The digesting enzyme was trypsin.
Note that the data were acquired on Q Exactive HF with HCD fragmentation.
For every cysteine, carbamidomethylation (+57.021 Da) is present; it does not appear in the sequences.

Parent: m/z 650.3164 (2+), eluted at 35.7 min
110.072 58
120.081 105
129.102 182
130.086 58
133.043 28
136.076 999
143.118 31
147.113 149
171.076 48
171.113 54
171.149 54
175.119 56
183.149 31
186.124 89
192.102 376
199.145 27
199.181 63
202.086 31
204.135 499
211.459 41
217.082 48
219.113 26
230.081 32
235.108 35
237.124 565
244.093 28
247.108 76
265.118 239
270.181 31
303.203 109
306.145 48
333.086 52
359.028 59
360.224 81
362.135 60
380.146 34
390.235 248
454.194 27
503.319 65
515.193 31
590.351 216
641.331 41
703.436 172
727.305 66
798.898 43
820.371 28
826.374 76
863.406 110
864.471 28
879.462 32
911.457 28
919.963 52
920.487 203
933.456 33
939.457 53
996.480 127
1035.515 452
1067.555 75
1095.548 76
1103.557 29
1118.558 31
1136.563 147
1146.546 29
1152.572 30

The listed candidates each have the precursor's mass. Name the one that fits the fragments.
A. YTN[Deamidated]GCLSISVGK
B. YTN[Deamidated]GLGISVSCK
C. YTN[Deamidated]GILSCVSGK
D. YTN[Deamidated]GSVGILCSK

Best fit: A
Matched fragment ions of the b and y series: 12 for A, 6 for B, 8 for C and 6 for D.

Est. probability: 99%
Ion assignments: 129.10 y1-H2O; 130.09 y1-NH3; 133.04 immonium C(cam); 136.08 immonium Y; 147.11 y1; 186.12 y2-H2O; 204.14 y2; 217.08 internal TN[Deamidated]; 237.12 a2; 247.11 b2-H2O; 265.12 b2; 303.20 y3; 333.09 internal N[Deamidated]GC; 362.14 b3-H2O; 380.15 b3; 390.24 y4; 503.32 y5; 590.35 y6; 703.44 y7; 920.49 y9; 1035.52 y10; 1118.56 y11-H2O; 1136.56 y11